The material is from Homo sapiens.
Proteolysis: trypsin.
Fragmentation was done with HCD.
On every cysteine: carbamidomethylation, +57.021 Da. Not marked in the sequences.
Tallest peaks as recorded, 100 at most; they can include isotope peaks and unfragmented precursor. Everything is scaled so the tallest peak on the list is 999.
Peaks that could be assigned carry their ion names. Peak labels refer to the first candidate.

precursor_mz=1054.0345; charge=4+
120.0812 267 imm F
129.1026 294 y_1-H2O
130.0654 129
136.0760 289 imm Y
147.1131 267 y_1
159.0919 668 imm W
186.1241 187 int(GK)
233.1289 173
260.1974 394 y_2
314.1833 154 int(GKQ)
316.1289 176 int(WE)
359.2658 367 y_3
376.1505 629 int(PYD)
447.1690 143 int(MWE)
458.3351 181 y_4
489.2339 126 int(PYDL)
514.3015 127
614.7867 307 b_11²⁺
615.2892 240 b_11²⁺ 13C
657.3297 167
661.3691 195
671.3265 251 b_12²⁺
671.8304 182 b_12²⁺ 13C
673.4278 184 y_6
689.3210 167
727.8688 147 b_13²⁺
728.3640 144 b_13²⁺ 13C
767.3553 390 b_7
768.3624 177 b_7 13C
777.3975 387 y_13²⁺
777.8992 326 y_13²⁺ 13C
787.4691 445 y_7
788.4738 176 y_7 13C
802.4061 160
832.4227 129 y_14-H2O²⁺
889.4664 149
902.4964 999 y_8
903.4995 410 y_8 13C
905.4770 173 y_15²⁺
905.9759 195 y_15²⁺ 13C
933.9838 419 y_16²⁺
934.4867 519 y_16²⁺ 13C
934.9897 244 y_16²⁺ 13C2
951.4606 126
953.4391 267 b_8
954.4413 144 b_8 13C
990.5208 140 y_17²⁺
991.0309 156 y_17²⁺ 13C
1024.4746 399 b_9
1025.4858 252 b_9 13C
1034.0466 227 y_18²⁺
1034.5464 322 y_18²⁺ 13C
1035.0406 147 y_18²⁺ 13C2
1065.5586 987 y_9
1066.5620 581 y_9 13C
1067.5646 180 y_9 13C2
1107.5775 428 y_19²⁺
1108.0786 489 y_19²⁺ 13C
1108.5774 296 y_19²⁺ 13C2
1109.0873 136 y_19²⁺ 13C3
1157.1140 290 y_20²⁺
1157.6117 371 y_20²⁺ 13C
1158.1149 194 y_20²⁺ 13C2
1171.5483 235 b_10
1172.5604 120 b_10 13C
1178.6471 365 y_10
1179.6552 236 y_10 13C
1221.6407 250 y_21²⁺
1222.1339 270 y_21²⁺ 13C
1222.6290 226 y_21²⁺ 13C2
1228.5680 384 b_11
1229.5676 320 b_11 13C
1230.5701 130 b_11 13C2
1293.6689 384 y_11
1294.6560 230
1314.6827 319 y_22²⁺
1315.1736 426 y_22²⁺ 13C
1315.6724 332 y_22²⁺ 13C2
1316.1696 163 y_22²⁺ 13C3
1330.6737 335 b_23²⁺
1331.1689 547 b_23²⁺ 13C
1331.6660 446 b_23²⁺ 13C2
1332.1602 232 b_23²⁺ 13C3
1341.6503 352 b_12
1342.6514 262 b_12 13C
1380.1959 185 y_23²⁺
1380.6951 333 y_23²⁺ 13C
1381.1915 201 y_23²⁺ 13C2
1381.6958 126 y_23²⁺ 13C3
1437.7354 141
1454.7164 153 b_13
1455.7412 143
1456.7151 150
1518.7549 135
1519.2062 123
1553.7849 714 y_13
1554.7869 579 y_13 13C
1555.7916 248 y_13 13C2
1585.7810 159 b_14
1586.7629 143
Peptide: YSSKSDVWAFGILMWEVFSLGKQPYDLYDNSQVVLK
Confidence: 99%
PTMs: none; Explained intensity: 91%; Protein match: Cytoplasmic tyrosine-protein kinase BMX (BMX, P51813); Protein positions: 589-624